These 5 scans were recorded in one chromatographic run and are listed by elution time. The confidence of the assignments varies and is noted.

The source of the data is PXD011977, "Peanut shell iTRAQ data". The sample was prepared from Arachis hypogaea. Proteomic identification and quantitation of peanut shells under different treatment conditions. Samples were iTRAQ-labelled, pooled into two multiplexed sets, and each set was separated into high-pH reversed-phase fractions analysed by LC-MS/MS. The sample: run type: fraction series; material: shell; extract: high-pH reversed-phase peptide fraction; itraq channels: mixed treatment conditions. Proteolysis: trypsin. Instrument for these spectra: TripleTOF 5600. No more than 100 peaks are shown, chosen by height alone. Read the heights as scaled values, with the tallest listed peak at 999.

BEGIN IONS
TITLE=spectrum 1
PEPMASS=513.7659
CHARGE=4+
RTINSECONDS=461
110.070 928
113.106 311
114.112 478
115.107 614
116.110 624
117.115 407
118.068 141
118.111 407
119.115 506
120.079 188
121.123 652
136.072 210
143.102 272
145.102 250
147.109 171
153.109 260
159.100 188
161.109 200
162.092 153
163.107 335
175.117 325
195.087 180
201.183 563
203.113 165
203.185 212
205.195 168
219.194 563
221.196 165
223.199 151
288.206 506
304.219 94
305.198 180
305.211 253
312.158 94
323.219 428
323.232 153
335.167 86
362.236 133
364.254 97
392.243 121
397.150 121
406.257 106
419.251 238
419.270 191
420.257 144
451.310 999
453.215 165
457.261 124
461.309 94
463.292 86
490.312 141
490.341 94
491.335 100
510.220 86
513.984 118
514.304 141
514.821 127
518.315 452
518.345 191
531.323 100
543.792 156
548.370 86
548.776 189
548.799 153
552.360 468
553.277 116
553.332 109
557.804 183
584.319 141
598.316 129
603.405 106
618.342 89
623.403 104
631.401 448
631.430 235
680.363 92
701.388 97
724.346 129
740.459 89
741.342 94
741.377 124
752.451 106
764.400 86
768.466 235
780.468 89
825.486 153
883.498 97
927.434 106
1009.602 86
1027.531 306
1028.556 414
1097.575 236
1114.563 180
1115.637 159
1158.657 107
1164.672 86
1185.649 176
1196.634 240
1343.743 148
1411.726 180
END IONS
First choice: none found
Precursor neutral mass: 2051.034 Da

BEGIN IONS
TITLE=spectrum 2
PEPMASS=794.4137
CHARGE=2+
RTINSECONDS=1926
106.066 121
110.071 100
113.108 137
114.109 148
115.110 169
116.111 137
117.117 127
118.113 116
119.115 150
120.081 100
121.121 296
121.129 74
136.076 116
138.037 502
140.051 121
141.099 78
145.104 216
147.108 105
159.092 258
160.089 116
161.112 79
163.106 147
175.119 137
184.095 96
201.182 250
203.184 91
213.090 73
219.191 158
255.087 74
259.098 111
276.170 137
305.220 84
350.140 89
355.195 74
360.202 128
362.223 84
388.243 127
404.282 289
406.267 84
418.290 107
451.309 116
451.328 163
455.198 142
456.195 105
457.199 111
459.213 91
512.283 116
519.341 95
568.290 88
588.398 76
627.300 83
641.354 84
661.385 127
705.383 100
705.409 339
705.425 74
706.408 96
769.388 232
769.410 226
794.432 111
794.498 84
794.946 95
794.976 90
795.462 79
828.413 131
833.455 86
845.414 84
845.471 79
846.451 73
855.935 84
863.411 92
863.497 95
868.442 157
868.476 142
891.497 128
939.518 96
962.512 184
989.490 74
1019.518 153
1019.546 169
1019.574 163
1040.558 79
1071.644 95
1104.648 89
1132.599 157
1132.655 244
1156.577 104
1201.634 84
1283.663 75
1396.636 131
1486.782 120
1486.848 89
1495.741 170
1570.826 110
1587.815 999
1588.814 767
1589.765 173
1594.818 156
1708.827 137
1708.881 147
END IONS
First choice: unassigned
Precursor neutral mass: 1586.813 Da

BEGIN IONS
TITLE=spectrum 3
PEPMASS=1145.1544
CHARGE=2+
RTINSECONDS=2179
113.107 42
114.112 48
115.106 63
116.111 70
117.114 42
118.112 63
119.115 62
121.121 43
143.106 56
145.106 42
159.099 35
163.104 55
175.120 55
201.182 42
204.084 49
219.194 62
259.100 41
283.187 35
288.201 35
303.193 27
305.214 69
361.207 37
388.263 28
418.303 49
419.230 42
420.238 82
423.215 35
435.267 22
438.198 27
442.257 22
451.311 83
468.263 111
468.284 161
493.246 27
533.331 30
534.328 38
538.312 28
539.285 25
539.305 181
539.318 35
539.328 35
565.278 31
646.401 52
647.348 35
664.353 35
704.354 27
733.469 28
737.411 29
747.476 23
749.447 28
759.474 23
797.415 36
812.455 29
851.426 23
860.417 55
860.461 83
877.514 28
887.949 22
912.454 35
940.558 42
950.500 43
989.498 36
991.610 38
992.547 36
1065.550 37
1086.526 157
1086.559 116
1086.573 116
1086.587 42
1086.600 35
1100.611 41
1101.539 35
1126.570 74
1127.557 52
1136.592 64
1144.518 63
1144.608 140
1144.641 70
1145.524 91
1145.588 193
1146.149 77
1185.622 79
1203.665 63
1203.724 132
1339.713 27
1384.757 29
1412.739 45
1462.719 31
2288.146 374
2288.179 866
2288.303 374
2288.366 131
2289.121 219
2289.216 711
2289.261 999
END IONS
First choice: no peptide assigned
Precursor neutral mass: 2288.294 Da

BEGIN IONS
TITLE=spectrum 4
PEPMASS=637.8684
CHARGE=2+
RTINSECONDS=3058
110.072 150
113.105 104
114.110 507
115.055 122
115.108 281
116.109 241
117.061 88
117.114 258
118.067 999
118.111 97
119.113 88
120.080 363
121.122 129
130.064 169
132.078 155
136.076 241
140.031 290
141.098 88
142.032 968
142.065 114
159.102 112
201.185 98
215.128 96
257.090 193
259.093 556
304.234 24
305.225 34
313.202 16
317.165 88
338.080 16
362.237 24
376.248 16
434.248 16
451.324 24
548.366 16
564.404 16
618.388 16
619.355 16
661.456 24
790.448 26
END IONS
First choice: unknown
Precursor neutral mass: 1273.722 Da

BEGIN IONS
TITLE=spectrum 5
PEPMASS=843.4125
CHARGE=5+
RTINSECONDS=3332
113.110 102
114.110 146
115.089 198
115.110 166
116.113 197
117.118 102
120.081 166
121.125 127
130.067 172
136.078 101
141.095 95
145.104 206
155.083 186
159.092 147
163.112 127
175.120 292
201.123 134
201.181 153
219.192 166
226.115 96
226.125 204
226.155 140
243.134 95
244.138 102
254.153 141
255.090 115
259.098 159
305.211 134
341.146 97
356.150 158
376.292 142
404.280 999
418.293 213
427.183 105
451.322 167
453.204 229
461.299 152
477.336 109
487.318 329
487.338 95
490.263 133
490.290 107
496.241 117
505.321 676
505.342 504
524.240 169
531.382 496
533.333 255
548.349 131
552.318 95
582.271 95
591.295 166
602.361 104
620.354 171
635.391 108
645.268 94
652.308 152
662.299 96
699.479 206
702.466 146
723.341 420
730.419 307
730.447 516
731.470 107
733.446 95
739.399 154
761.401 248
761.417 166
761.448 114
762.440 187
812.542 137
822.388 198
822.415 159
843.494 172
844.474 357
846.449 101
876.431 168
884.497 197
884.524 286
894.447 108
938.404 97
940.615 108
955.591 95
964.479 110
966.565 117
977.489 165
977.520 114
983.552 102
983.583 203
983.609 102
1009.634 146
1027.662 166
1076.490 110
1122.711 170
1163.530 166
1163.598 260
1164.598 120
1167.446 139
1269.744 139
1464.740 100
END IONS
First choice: no reliable match
Precursor neutral mass: 4212.026 Da